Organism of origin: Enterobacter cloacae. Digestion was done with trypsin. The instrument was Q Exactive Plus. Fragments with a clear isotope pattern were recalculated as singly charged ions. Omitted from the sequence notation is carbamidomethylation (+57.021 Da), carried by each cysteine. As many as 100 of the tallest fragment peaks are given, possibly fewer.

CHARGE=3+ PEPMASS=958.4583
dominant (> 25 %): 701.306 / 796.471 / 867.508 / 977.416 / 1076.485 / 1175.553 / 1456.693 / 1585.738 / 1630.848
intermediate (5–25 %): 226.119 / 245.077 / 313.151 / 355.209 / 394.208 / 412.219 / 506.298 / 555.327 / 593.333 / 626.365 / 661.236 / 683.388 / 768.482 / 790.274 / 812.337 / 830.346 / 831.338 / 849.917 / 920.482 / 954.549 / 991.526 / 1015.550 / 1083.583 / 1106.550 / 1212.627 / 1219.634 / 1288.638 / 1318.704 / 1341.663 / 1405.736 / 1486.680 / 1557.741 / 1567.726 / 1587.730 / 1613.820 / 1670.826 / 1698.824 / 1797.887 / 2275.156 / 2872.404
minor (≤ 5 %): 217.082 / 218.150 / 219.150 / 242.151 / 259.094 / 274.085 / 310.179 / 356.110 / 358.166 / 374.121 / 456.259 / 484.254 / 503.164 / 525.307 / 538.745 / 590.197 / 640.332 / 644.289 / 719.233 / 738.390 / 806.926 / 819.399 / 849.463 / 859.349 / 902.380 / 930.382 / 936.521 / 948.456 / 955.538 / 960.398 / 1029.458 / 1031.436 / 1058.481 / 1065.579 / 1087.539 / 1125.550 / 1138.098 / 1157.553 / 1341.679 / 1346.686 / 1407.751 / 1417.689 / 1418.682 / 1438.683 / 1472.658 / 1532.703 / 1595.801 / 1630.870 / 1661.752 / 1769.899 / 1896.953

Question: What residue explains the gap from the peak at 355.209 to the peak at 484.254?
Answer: They sit 129.045 apart, and that matches glutamate (E) (residue mass 129.043).

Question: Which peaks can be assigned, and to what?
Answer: int. SE = 217.082, y_2 = 218.150, int. AGI = 242.151, int. ED = 245.077, int. EE = 259.094, y_3 = 355.209, int. EED-H2O = 356.110, int. EED = 374.121, b_4 = 456.259, y_4 = 484.254, int. EEED = 503.164, y_9 2+ = 538.745, b_5 = 555.327, b_6 = 626.365, y_5 = 644.289, b_7 = 683.388, y_6 = 701.306, b_8 = 796.471, y_7-H2O = 812.337, y_7 = 830.346, b_16 2+ = 849.917, b_9 = 867.508, b_10-H2O = 936.521, b_10 = 954.549, y_8-NH3 = 960.398, y_8 = 977.416, y_9-H2O = 1058.481, b_11-H2O = 1065.579, y_9 = 1076.485, b_11 = 1083.583, b_21-H2O 2+ = 1106.550, y_10-H2O = 1157.553, y_10 = 1175.553, b_12 = 1212.627, y_11 = 1288.638, b_13 = 1341.663, y_12 = 1417.689, y_12 M+1 = 1418.682, b_14-H2O = 1438.683, b_14 = 1456.693, y_13 = 1532.703, a_15 = 1557.741, b_15-H2O = 1567.726, b_15 = 1585.738, y_14 = 1661.752, a_16 = 1670.826, b_16 = 1698.824, a_17 = 1769.899, b_17 = 1797.887, b_18 = 1896.953

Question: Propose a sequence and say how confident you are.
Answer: ARDIVAGIASEEEDEIVVFEGCEHAK
Chance of being right: 99%
Also possible: nothing close

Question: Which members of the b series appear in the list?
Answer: b4, b5, b6, b7, b8, b9, b10, b11, b12, b13, b14, b15, b16, b17 and b18.

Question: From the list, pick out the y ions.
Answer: y2, y3, y4, y5, y6, y7, y8, y9, y10, y11, y12, y13 and y14.

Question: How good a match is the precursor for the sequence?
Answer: The error is -0.6 ppm, given a calculated m/z of 958.4589.